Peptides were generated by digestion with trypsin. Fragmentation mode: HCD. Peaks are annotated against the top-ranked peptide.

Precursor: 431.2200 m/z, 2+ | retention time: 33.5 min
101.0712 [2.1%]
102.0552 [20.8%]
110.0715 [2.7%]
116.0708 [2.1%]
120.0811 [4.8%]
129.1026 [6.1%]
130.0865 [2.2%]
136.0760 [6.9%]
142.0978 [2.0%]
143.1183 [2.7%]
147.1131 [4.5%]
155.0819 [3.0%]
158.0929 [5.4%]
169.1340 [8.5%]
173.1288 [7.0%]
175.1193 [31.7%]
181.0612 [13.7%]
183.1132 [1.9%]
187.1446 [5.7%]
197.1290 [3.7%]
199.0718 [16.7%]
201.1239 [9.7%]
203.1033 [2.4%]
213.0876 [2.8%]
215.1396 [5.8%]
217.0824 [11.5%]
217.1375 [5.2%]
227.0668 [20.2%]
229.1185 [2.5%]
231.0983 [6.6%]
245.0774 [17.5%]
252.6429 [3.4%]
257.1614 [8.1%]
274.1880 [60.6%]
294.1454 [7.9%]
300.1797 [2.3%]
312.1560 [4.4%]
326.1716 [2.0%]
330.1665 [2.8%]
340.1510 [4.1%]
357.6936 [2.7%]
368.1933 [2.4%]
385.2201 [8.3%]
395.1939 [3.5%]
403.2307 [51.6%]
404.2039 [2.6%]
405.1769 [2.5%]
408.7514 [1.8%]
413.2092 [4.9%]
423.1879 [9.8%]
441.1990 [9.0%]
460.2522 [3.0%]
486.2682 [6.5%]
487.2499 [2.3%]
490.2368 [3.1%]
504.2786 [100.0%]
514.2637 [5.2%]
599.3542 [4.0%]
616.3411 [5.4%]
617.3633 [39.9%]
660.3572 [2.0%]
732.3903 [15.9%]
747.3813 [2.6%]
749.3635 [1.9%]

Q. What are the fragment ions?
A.
175.1193  y1 +R
274.1880  y2 +V
403.2307  y3 +E
504.2786  y4 +T
252.6429  y4++
617.3633  y5 +L
732.3903  y6 +D
245.0774  b2 +ED
158.0929  y1-NH3
257.1614  y2-NH3
385.2201  y3-H2O
486.2682  y4-H2O
487.2499  y4-NH3
599.3542  y5-H2O
300.1797  y5-H2O++
357.6936  y6-H2O++
227.0668  b2-H2O
340.1510  b3-H2O
441.1990  b4-H2O
102.0552  a1
217.0824  a2
330.1665  a3
187.1446  int. LT-CO
197.1290  int. LT-H2O
201.1239  int. DL-CO
203.1033  int. TE-CO
213.0876  int. TE-H2O
215.1396  int. LT
229.1185  int. DL
231.0983  int. TE

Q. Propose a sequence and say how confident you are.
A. EDLTEVR (secure, 99%)

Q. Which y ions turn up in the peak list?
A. y1, y2, y3, y4, y5 and y6.

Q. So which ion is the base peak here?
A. The ion at m/z 504.2786 is y4, corresponding to the last 4 residues (TEVR), charge 1+.

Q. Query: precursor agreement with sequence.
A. The mass error is +1.7 ppm, as the calculated m/z is 431.2193.

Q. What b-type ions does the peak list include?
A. b2.